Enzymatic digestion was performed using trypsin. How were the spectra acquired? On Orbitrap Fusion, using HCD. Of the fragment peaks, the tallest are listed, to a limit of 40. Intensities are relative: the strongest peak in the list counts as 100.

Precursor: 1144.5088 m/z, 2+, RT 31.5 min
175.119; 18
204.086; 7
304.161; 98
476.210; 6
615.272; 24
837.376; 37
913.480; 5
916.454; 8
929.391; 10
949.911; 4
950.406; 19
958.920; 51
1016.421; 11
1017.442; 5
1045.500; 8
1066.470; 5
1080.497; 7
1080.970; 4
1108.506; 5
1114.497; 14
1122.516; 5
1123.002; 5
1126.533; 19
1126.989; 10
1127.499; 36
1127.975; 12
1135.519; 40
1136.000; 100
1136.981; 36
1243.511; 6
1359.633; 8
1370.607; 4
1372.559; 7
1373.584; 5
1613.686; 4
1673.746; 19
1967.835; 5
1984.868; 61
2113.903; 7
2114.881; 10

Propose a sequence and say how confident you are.
KQDQDNAEANEEQVGRGDER, confident

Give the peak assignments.
y1	175.119
y2	304.161
y4	476.210
b5	615.272
y15(2+)	837.376
y8	916.454
b8	929.391
y17-H2O(2+)	949.911
y17-NH3(2+)	950.406
y17(2+)	958.920
y9	1045.500
prec-NH3(2+)	1136.000
b11	1243.511
y12	1359.633
b12	1372.559
y15	1673.746
b18-NH3	1967.835
b18	1984.868
b19	2113.903